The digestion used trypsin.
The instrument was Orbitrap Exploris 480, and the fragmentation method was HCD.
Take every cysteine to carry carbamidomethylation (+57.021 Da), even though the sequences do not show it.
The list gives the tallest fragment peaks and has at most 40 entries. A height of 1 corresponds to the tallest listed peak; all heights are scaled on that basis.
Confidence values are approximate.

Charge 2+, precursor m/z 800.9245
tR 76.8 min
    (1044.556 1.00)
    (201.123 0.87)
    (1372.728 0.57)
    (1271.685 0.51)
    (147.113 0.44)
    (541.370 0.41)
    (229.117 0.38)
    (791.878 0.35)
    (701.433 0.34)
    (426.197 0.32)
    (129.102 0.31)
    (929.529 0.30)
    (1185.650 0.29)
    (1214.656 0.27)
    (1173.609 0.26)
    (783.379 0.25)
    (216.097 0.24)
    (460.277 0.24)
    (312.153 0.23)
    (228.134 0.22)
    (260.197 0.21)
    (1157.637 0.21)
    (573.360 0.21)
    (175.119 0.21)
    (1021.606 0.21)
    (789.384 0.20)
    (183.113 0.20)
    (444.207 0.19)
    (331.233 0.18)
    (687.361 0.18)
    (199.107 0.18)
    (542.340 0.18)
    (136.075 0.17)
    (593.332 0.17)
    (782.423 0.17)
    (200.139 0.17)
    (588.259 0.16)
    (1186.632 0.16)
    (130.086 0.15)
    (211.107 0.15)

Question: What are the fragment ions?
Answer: 147.113 y1; 260.197 y2; 331.233 y3; 460.277 y4; 573.360 y5; 929.529 y8; 1044.556 y9; 1157.637 y10; 1214.656 y11; 1271.685 y12; 1372.728 y13; 229.117 b2; 444.207 b5; 129.102 y1-H2O; 130.086 y1-NH3; 211.107 b2-H2O; 312.153 b3-H2O; 426.197 b5-H2O; 201.123 a2; 200.139 VQ-CO internal; 216.097 TGG internal; 228.134 VQ internal

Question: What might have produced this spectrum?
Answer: EVTGGLDEVQIEAIK, firm, 99%